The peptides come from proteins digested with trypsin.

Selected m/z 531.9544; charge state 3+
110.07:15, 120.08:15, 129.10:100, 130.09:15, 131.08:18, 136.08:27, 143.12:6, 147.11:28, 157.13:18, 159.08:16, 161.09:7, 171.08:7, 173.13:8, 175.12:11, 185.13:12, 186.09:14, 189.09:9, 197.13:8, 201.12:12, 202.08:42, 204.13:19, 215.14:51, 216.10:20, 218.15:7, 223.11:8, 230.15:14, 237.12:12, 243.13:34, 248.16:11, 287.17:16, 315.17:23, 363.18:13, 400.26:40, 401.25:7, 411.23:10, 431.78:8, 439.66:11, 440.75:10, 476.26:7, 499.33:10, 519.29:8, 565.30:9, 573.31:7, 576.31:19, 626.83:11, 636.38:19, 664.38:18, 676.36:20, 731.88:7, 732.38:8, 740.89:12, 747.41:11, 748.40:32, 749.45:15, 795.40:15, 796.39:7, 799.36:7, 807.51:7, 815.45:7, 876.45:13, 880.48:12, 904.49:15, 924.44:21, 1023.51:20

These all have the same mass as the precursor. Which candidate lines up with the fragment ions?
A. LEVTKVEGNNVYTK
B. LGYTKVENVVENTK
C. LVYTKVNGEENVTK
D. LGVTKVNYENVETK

Answer: A, LEVTKVEGNNVYTK. Matches (b and y ions) = 11 for A, 3 for B, 3 for C and 5 for D.

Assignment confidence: very high
Explained peaks:
y1-H2O	129.10
y1-NH3	130.09
immonium Y	136.08
y1	147.11
a2	215.14
y2-H2O	230.15
b2	243.13
y2	248.16
y3	411.23
y10 2+	576.31
y11 2+	626.83
y12 2+	676.36
y13-H2O 2+	731.88
y13-NH3 2+	732.38
y13 2+	740.89
y7	795.40
y8	924.44
y9	1023.51